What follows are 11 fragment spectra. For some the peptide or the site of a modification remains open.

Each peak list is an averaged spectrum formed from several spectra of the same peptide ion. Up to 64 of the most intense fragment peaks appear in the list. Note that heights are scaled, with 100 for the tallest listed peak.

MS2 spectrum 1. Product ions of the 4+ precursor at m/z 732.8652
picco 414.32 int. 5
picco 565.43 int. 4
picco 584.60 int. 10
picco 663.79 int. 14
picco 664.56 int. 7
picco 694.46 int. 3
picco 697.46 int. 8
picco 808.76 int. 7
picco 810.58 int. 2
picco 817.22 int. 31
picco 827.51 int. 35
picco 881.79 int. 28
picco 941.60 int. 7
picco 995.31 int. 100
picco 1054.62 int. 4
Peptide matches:
  KLDNENLINLENEDISKPYFKS(+79.97)PK - medium
  KLDNENLINLENEDIS(+79.97)KPYFKSPK - very low
  KLDNENLINLENEDISKPY(+79.97)FKSPK - very low
Same sequence; the site is what is uncertain.
Fragment ions (best match): 414.32 = b7²⁺ | 584.60 = b10²⁺ | 663.79 = y16³⁺ | 810.58 = b7-NH3 | 817.22 = y13²⁺ | 827.51 = b7 | 881.79 = y14²⁺ | 995.31 = y16²⁺ | 1054.62 = b9

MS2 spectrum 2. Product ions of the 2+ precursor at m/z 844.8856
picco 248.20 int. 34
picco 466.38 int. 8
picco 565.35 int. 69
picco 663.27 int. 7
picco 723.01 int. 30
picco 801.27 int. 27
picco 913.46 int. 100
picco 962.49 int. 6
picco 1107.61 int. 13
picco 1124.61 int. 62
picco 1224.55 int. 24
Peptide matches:
  NNVHHDT(+79.97)ILTTDTK - medium
  NNVHHDTILT(+79.97)TDTK - very low
  NNVHHDTILTT(+79.97)DTK - very low
Same sequence; the site is what is uncertain.
Fragment ions (best match): 248.20 = y2 | 565.35 = y5 | 723.01 = b13-H3PO4²⁺ | 913.46 = b8-H3PO4 | 1107.61 = b9-NH3 | 1124.61 = b9 | 1224.55 = y10

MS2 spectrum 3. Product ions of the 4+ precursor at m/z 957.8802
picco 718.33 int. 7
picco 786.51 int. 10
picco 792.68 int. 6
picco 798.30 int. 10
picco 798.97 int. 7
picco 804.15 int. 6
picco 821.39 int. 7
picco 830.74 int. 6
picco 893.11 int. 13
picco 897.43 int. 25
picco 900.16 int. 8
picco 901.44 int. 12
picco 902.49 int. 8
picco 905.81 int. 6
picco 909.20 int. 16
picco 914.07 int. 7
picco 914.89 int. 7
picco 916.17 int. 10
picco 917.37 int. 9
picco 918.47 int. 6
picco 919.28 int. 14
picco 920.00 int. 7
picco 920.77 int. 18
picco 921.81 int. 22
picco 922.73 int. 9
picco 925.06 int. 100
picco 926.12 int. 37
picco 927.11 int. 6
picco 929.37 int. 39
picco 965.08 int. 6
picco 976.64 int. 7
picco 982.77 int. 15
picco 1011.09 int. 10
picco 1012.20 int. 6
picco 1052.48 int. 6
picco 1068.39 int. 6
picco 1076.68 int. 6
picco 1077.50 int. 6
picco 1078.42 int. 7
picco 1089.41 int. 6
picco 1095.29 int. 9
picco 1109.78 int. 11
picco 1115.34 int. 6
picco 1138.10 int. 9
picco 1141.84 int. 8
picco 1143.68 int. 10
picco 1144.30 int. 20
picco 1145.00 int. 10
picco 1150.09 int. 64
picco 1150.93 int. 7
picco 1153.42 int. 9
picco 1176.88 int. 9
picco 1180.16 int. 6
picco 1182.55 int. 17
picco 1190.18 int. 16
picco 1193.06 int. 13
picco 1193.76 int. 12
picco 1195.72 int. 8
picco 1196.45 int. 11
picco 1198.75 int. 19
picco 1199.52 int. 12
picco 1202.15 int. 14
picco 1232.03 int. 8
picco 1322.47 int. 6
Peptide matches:
  HFYEEDEQEDQENS(+79.97)DDNKKNTHDDHNEMKK - low
  HFYEEDEQEDQENSDDNKKNT(+79.97)HDDHNEMKK - low
Same sequence; the site is what is uncertain.
Fragment ions (best match): 786.51 = y6 | 821.39 = b6 | 901.44 = y7 | 902.49 = y7 M+1 | 1068.39 = y17²⁺ | 1076.68 = y18-H3PO4²⁺ | 1078.42 = b8 | 1153.42 = y9 | 1190.18 = y19²⁺ | 1322.47 = b10

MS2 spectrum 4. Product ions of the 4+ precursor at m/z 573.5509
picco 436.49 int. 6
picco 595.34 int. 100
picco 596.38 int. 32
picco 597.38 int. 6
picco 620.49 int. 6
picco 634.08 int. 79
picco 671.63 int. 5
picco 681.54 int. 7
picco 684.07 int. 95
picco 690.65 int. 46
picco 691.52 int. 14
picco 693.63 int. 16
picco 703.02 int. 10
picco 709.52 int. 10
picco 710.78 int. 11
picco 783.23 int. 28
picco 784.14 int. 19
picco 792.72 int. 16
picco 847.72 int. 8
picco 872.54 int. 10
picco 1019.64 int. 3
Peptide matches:
  NQNKIENALFTFYLPVHDK - fairly high
Calculated monoisotopic mass: 2290.1746 Da
Fragment ions: 436.49 = y7²⁺ | 595.34 = y5 | 596.38 = y5 M+1 | 634.08 = y10²⁺ | 681.54 = y11-H2O²⁺ | 684.07 = y17³⁺ | 690.65 = y11²⁺ | 710.78 = b12²⁺ | 783.23 = y13²⁺ | 792.72 = b13²⁺ | 847.72 = y14²⁺

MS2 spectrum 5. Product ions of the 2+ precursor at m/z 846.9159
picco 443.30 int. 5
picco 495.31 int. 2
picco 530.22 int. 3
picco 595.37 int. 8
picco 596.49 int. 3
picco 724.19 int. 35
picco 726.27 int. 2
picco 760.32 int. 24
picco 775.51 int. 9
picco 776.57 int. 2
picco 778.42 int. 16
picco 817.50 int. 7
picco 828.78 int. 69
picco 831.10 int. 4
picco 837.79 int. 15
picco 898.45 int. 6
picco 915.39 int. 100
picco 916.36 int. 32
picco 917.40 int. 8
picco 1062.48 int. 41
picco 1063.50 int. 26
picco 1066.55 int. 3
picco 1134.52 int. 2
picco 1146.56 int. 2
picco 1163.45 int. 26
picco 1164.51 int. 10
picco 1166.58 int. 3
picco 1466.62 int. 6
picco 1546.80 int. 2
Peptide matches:
  IITTTTFPNYS(+79.97)LNK - fairly high
Calculated monoisotopic mass: 1691.8172 Da
Fragment ions: 443.30 = y4-H3PO4 | 530.22 = b5 | 760.32 = b7-H2O | 778.42 = b7 | 817.50 = y7-H3PO4 | 837.79 = p-H2O²⁺ | 898.45 = y7-NH3 | 915.39 = y7 | 916.36 = y7 M+1 | 1062.48 = y8 | 1063.50 = y8 M+1 | 1134.52 = b10-H2O | 1146.56 = y9-NH3 | 1163.45 = y9 | 1164.51 = y9 M+1 | 1166.58 = y10-H3PO4 | 1466.62 = y12 | 1546.80 = b13

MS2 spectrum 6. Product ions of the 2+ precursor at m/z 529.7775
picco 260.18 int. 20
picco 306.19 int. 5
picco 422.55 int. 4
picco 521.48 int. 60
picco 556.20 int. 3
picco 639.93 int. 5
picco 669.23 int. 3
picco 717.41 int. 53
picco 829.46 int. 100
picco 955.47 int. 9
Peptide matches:
  NDINDNIIK - fairly high
Calculated monoisotopic mass: 1057.5404 Da
Fragment ions: 260.18 = y2 | 669.23 = b6-NH3 | 829.46 = y7

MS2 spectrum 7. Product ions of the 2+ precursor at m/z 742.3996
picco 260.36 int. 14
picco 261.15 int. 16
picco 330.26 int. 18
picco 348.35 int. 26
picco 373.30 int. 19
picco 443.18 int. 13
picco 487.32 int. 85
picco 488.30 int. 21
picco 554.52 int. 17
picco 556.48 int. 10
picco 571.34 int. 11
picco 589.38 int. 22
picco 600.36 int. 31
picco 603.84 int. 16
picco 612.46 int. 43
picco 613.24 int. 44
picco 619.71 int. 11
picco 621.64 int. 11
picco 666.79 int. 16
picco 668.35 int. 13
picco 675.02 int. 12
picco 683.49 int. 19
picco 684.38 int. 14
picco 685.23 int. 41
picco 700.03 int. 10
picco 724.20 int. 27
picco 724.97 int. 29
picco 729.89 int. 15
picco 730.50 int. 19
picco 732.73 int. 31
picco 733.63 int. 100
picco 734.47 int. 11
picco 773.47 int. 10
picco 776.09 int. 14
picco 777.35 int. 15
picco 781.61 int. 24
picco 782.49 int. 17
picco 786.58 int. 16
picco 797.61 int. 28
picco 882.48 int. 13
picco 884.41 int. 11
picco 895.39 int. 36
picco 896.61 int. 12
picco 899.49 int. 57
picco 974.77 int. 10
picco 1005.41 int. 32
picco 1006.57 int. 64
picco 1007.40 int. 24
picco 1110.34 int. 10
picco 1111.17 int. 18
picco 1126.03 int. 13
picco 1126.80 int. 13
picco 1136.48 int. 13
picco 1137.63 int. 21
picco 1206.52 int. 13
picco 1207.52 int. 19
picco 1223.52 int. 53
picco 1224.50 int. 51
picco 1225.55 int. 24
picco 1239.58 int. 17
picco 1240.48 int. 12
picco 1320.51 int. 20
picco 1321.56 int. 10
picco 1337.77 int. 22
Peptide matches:
  LFSIQNT(+79.97)INIIK - high
Calculated monoisotopic mass: 1482.7847 Da
Fragment ions: 260.36 = y2 | 261.15 = b2 | 330.26 = b3-H2O | 348.35 = b3 | 373.30 = y3 | 443.18 = b4-H2O | 487.32 = y4 | 488.30 = y4 M+1 | 571.34 = b5-H2O | 589.38 = b5 | 600.36 = y5 | 612.46 = y10²⁺ | 683.49 = y6-H3PO4 | 733.63 = p-H2O²⁺ | 781.61 = y6 | 797.61 = y7-H3PO4 | 884.41 = b7 | 895.39 = y7 | 899.49 = b8-H3PO4 | 1136.48 = y9 | 1206.52 = b10-H2O or y10-NH3 | 1207.52 = b10-NH3 | 1223.52 = y10 | 1239.58 = b11-H3PO4 | 1240.48 = b11-H3PO4 M+1 | 1337.77 = b11

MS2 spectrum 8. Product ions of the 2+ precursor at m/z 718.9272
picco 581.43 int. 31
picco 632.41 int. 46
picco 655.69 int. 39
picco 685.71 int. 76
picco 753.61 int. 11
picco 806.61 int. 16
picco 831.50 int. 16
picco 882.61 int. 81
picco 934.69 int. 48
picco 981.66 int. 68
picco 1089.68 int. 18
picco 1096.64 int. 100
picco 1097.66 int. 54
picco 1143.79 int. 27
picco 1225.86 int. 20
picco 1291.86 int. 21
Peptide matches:
  VIKDVLHEKVEK - high
Calculated monoisotopic mass: 1435.8399 Da
Fragment ions: 581.43 = b10²⁺ | 632.41 = y5 | 882.61 = y7 | 934.69 = b8 | 981.66 = y8 | 1096.64 = y9 | 1097.66 = y9 M+1 | 1143.79 = b10-H2O

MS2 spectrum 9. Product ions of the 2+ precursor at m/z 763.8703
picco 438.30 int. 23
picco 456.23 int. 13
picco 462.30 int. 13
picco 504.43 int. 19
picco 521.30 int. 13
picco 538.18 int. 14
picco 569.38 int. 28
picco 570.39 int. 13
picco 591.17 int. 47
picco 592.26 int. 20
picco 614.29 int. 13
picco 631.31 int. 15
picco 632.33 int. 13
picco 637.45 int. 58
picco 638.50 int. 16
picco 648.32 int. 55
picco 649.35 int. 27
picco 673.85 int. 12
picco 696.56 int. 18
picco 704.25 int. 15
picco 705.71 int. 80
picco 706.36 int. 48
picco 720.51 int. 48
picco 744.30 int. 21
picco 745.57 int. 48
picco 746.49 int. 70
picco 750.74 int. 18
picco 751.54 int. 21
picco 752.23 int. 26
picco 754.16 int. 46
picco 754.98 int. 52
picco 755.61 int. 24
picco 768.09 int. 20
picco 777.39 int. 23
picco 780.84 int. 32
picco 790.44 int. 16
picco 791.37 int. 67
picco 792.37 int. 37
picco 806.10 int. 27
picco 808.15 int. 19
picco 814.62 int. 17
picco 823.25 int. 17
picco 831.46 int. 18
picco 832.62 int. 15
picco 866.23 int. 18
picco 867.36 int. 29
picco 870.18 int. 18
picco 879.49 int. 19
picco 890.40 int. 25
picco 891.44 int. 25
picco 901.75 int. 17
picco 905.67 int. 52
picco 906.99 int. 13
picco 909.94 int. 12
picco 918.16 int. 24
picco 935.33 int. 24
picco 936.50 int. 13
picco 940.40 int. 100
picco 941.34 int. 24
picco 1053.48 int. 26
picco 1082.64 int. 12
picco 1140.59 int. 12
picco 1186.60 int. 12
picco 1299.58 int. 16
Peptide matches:
  LSVSSIYEGSNNEK - high
Calculated monoisotopic mass: 1525.7260 Da
Fragment ions: 456.23 = b5-H2O | 504.43 = y4 | 569.38 = b6-H2O | 570.39 = b6-H2O M+1 | 591.17 = y5 | 592.26 = y5 M+1 | 614.29 = y11²⁺ | 631.31 = y6-NH3 | 648.32 = y6 | 649.35 = y6 M+1 | 754.98 = p-H2O²⁺ | 777.39 = y7 | 879.49 = b8 | 940.40 = y8 | 941.34 = y8 M+1 | 1053.48 = y9 | 1140.59 = y10

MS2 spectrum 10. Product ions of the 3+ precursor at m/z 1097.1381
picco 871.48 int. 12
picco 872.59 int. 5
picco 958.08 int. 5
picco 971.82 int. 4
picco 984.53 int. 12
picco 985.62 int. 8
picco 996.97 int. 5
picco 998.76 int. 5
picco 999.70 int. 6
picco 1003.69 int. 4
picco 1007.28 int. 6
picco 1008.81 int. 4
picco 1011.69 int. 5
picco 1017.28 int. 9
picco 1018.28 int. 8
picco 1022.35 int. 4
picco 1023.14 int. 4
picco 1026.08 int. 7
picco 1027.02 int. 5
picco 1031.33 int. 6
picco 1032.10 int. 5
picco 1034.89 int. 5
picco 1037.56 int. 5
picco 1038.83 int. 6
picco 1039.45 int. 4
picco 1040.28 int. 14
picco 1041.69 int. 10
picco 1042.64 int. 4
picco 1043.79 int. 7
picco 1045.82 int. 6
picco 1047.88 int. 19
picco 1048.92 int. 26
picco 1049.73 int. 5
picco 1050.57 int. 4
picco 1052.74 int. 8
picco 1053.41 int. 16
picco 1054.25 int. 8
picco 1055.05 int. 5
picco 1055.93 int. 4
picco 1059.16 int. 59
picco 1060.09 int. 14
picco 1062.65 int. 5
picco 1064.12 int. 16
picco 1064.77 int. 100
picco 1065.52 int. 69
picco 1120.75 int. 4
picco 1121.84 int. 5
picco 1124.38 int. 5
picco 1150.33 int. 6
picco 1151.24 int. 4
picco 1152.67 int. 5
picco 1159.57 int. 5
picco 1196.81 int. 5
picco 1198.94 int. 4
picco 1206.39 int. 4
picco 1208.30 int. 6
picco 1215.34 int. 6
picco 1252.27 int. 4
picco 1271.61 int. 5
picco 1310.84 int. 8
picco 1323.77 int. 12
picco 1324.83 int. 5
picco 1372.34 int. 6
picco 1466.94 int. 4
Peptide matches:
  VSMNDS(+79.97)ELSLNNHDNNNDVIINNNMHGGK - very low
  VSMNDSELS(+79.97)LNNHDNNNDVIINNNMHGGK - very low
  VS(+79.97)MNDSELSLNNHDNNNDVIINNNMHGGK - very low
Same sequence; the site is what is uncertain.
Fragment ions (best match): 871.48 = y8 | 872.59 = y8 M+1 | 984.53 = y9 | 985.62 = y9 M+1 | 1047.88 = b18²⁺ or b19-H3PO4²⁺ | 1048.92 = b28³⁺ | 1064.77 = p-H3PO4³⁺ | 1196.81 = y11

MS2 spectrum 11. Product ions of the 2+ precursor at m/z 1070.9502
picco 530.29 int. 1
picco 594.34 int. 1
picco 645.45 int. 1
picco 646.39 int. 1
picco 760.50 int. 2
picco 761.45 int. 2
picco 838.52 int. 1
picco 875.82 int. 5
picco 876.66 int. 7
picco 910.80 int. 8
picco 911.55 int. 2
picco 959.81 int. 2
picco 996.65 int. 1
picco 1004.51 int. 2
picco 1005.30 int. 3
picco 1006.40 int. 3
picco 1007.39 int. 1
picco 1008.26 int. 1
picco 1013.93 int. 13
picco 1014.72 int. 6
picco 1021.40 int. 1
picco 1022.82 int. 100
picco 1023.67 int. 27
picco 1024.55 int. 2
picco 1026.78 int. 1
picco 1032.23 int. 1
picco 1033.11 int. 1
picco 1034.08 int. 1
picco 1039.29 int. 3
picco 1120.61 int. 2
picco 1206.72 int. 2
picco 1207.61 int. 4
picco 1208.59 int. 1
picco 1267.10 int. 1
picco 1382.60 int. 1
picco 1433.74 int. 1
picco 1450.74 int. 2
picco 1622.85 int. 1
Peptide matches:
  S(+79.97)HSKGDQDAIFDDDIQNR - low
  SHS(+79.97)KGDQDAIFDDDIQNR - low
Same sequence; the site is what is uncertain.
Fragment ions (best match): 594.34 = b6-H3PO4 | 875.82 = y15²⁺

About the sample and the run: Sample organism: Plasmodium falciparum. MS2 fragmentation method: CID. MS2 resolution: low (0.5 m/z tolerance).